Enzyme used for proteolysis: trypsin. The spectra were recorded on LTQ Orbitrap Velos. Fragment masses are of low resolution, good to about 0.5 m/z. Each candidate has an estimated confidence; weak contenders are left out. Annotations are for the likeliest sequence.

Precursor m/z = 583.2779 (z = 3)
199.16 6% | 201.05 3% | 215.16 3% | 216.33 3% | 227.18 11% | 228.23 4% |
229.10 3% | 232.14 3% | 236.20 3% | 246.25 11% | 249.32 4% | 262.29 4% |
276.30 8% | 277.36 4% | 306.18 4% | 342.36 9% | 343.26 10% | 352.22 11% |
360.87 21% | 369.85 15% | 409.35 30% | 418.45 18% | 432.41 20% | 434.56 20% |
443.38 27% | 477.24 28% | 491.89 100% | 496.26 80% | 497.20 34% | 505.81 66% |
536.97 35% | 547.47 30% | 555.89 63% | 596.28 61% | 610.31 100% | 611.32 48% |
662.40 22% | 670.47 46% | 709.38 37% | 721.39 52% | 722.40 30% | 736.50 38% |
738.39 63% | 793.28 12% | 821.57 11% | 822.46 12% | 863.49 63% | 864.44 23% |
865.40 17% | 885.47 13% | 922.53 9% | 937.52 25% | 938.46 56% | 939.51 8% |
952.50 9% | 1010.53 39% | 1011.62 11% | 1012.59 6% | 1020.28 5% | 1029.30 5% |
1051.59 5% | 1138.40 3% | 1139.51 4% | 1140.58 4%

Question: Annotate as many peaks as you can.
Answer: y2 at 246.25; y6-H2O++ at 360.87; y6++ at 369.85; y3 at 409.35; b6++ at 432.41; y7++ at 443.38; y4 at 496.26; y4 M+1 at 497.20; b7++ at 505.81; y5 at 610.31; y5 M+1 at 611.32; b10++ at 670.47; y11++ at 736.50; y6 at 738.39; y12++ at 793.28; b6 at 863.49; b6 M+1 at 864.44; y7 at 885.47; b7 at 1010.53; b7 M+1 at 1011.62

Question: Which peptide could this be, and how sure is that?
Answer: YLRDEWFQNSYAR
Posterior probability: 99%

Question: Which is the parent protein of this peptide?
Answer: Tektin-4 (Tekt4, Q149S1), residues 51 to 63.

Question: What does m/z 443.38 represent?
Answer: m/z 443.38, ion y7++, the last 7 residues (FQNSYAR), charge 2+.

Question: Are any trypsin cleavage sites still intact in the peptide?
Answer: Missed sites: 1, after R3.